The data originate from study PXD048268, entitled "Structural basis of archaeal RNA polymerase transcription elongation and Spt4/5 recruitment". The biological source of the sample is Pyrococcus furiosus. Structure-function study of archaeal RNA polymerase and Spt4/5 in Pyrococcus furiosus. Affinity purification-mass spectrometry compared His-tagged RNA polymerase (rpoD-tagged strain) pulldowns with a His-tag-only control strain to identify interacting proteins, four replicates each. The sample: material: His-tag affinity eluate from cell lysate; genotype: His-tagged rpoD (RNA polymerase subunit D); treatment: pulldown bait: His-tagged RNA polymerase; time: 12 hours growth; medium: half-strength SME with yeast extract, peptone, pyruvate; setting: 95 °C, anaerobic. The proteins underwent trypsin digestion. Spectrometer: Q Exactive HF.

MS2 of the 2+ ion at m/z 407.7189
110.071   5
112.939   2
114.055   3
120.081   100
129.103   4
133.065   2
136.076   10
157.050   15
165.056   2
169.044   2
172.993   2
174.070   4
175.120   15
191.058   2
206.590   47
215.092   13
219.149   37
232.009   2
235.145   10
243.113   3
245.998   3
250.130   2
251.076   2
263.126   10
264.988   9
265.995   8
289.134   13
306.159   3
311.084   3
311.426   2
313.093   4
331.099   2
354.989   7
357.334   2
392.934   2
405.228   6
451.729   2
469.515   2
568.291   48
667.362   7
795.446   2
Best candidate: none found
Observed mass: 813.423 Da